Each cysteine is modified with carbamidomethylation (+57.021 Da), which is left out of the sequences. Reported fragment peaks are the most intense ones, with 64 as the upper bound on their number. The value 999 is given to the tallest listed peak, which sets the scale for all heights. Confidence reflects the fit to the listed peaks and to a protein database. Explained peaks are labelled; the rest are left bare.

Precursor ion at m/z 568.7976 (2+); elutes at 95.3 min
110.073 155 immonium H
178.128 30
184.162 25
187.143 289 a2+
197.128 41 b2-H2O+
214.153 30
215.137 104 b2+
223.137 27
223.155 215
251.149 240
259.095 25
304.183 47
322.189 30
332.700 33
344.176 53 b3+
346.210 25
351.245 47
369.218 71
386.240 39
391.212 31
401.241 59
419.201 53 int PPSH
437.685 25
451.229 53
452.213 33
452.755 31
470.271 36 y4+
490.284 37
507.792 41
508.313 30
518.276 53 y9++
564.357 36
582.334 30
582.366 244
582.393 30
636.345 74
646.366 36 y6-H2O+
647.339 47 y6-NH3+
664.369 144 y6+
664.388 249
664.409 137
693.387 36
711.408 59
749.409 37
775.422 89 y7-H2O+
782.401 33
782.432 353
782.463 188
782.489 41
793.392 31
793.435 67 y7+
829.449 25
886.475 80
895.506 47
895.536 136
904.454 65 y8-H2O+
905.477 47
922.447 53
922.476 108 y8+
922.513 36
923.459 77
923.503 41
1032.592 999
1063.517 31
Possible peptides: {"TLEEPPSHVK": 0.95}
Elemental formula: C50H81N13O17
Calculated mass: 1135.5873 Da
Precursor mass error: -5.9 ppm
Share of listed intensity explained: 23%
Bond coverage: 5 of 9
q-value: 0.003

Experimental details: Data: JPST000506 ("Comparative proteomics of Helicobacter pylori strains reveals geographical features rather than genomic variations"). Proteins were digested with trypsin.